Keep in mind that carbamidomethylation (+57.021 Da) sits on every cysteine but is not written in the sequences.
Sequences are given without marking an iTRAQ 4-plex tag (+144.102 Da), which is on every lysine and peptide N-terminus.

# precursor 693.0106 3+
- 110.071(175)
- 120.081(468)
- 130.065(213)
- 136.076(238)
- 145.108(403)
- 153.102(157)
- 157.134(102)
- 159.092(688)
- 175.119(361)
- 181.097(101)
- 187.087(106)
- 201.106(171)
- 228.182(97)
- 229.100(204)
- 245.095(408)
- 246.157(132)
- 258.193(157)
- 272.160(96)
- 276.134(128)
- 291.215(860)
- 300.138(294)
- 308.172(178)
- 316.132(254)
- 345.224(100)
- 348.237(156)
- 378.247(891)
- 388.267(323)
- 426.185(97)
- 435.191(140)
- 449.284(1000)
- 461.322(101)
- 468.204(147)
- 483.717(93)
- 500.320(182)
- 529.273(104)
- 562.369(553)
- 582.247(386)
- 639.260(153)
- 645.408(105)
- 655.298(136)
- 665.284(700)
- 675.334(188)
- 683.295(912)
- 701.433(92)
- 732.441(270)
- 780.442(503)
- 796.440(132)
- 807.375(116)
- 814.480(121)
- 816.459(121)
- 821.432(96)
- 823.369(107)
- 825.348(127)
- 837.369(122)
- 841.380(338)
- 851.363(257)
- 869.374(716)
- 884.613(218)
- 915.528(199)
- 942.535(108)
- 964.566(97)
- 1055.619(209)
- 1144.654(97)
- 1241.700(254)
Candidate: YCNTWPM[+15.9949]AISMLASK (fairly confident)
Precursor mass error: +0.7 ppm | Protein's organism: Mus musculus | Order taken from the database: P6-M7, A8-I9, S10-M11
Peak annotations: 136.08 -> imm(Y), 145.11 -> tag ion, 159.09 -> imm(W), 245.10 -> internal-PM[+15.9949], 272.16 -> internal-AIS, 291.22 -> y1, 308.17 -> b1, 316.13 -> internal-PM[+15.9949]A, 378.25 -> y2, 449.28 -> y3, 468.20 -> b2, 562.37 -> y4, 582.25 -> b3, 655.30 -> a4, 665.28 -> b4-H2O, 683.30 -> b4, 780.44 -> y6, 841.38 -> a5, 851.36 -> b5-H2O, 869.37 -> b5, 964.57 -> y8, 1144.65 -> y10-CH4SO

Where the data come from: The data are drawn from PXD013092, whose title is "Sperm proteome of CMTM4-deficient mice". Sample from Mus musculus. The sample: material: sperm; itraq mix: Cmtm4 knockout and wild type. Enzyme: trypsin. The measurements were made on Q Exactive.